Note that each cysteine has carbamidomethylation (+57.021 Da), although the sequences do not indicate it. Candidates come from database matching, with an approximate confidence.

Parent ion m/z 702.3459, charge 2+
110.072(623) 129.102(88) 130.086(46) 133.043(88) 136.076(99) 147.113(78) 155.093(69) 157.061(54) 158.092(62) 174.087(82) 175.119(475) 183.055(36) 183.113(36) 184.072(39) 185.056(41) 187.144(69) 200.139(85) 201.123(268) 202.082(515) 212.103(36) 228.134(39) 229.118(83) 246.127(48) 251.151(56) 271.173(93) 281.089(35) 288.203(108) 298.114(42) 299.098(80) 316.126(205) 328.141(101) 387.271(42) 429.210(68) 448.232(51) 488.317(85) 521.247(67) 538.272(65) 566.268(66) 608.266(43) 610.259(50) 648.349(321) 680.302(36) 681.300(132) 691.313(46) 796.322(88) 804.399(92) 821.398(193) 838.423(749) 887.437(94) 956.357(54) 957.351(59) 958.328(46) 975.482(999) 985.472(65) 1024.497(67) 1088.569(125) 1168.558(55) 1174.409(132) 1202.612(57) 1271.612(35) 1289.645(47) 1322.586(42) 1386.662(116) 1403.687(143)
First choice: NSNLHW[Trp->Kynurenin]CTVLR [90%]
Mods: oxidation to kynurenine on W6
Calculated monoisotopic mass: 1402.6776 Da
Matched intensity: 73%
Backbone bonds with an ion: 10 of 10
Order not shown by the fragments: none
Peak annotations: 110.072 -> H immonium, 133.043 -> C(cam) immonium, 158.092 -> y1-NH3, 174.087 -> a2, 175.119 -> y1, 183.113 -> internal-TV-H2O, 184.072 -> b2-H2O, 185.056 -> b2-NH3, 200.139 -> internal-NL-CO, 201.123 -> internal-TV, 202.082 -> b2, 228.134 -> internal-NL, 251.151 -> internal-LH, 288.203 -> y2, 298.114 -> b3-H2O, 299.098 -> b3-NH3, 316.126 -> b3, 328.141 -> internal-HW[Trp->Kynurenin], 387.271 -> y3, 429.210 -> b4, 488.317 -> y4, 538.272 -> a5, 566.268 -> b5, 648.349 -> y5, 821.398 -> y6-NH3, 838.423 -> y6, 975.482 -> y7, 1088.569 -> y8, 1202.612 -> y9, 1289.645 -> y10, 1403.687 -> precursor

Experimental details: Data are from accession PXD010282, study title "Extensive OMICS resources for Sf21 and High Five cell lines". Organisms in this study: Spodoptera frugiperda and Trichoplusia ni. Conditions of this sample: strain: Sf21; material: cells; extract: tryptic peptides, high pH reversed-phase prefractionated; method: MaxQuant Andromeda peak list, HCD FTMS. The peptides result from digestion with trypsin. The peak lists were processed by MaxQuant, which moves fragments of known charge to their 1+ m/z.